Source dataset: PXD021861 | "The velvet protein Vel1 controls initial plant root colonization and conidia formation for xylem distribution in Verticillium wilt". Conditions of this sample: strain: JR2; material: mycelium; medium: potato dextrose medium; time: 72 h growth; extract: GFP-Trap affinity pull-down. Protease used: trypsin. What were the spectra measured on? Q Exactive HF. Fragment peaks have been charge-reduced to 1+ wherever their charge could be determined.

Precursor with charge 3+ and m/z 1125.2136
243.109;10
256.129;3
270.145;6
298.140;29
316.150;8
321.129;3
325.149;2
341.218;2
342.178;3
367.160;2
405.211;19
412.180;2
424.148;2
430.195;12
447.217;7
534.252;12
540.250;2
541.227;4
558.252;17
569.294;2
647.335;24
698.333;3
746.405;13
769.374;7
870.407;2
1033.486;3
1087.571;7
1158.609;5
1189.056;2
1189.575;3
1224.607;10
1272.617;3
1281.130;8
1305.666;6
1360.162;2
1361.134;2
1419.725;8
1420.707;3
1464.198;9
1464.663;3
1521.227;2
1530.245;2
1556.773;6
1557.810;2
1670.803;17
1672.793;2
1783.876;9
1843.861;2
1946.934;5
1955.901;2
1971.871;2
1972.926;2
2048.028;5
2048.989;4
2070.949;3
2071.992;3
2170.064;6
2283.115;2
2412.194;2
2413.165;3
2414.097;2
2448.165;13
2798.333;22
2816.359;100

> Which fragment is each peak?
y4 405.21, y5 +E 534.25, y6 +L 647.34, y7 +V 746.41, y10 +NQV 1087.57, y11 +A 1158.61, y12 +F 1305.67, y13 +N 1419.73, y14 +H 1556.77, y15 +N 1670.80, y16 +I 1783.88, y17 +Y 1946.93, y18 +T 2048.03, y21^2 +EEA 1189.06, y22 +A 2448.17, y22^2 1224.61, y23^2 +L 1281.13, y25^2 +SA 1360.16, y26 +P 2816.36, b3 +DTV 316.15, b4 +N 430.20, b5 +Q 558.25, b26^2 1420.71, y23-NH3^2 1272.62, y26-H2O 2798.33, y27-NH3^2 1464.20, y28-NH3^2 1521.23, b3-H2O 298.14, b4-H2O 412.18, b5-H2O 540.25, b5-NH3 541.23, internal-NQ 243.11, internal-PSA 256.13, internal-VNQ 342.18, internal-PSALAE 569.29

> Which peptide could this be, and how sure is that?
* DTVNQPSALAEEATYINHNFANQVVLEGNSK (99%)

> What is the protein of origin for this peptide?
Eukaryotic translation initiation factor 3 subunit D (VDGE_03213, A0A444RJ88), residues 332 to 362 (other genes whose proteins hold it: 1).

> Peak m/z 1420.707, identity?
Peak at m/z 1420.707, assigned b26^2: the first 26 residues (DTVNQPSALAEEATYINHNFANQVVL), charge 2+.